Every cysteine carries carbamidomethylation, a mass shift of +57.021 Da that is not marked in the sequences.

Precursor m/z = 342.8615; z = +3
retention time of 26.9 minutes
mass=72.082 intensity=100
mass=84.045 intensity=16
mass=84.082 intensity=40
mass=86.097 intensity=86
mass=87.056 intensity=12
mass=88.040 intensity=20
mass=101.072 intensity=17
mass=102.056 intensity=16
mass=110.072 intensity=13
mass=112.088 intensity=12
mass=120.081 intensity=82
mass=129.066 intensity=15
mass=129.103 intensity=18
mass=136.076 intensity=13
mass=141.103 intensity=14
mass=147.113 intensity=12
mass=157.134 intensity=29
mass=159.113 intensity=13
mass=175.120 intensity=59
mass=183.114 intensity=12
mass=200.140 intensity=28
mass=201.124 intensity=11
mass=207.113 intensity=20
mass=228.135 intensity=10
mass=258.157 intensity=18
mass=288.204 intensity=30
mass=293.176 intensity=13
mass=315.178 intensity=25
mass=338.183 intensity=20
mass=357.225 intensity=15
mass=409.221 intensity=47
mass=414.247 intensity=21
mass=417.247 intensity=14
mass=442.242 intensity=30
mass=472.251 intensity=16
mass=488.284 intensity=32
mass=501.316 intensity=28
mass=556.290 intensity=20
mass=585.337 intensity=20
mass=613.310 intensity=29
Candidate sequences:
1. RGEVPAELR: very high, 99%
Modifications: none; Molecular formula: C43H75N15O14; Calculated mass: 1025.5618 Da; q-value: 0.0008; Source protein: NSFL1 cofactor p47 (NSFL1C, Q9UNZ2); Species: Homo sapiens; Measured neutral mass: 1025.563 Da
Fragment matches:
immonium V: 72.082
immonium E-H2O: 84.045
immonium L/I: 86.097
immonium E: 102.056
immonium R-NH3: 112.088
y1: 175.120
y2: 288.204
y5 2+: 293.176
a3: 315.178
a4: 414.247
y3: 417.247
b4: 442.242
y4: 488.284
y5: 585.337

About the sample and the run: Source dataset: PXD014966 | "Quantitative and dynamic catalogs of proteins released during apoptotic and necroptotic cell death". Source species: Homo sapiens. Sample details: time: 7 h; method: label-free. Digestion of the proteins employed trypsin. These are HCD spectra.